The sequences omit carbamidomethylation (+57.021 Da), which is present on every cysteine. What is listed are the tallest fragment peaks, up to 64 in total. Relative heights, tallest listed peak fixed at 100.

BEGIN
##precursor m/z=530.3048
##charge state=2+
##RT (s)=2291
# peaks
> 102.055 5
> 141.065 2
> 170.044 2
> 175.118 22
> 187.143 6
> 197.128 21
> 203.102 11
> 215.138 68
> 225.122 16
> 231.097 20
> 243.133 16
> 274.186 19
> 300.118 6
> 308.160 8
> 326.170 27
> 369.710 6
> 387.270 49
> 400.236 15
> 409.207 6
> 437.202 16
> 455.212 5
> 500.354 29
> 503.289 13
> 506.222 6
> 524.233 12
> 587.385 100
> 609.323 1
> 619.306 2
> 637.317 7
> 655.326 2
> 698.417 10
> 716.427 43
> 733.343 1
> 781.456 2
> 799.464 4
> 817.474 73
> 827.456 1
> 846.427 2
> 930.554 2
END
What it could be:
#1 ELTESILVR	99%
Modifications: none
Mass error: -2.0 ppm
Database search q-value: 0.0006
Organism: Mycolicibacterium smegmatis
Precursor neutral mass: 1058.595 Da
Peak assignments:
* 587.39 = y5
* 817.47 = y7
* 215.14 = a2
* 387.27 = y3
* 716.43 = y6
* 500.35 = y4
* 326.17 = b3-H2O
* 175.12 = y1
* 231.10 = int. TE
* 274.19 = y2
* 243.13 = b2
* 225.12 = b2-H2O
* 400.24 = y7-H2O++
* 203.10 = int. TE-CO
* 698.42 = y6-H2O
* 102.06 = a1
* 455.21 = b4-H2O
* 799.46 = y7-H2O
* 930.55 = y8
* 655.33 = b6-H2O

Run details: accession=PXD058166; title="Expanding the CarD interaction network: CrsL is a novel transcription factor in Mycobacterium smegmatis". The sample is from Mycolicibacterium smegmatis. The sample: material: cells; genotype: CarD-FLAG; treatment: anhydrotetracycline induction; dose: 1 ng/mL anhydrotetracycline; time: exponential phase (6 h); medium: Middlebrook 7H9 with 0.2% glycerol and 0.05% Tween 80; extract: anti-FLAG immunoprecipitation eluate. Proteolysis was carried out with trypsin. Mass spectrometer: Orbitrap Fusion Lumos. Fragmentation method: HCD.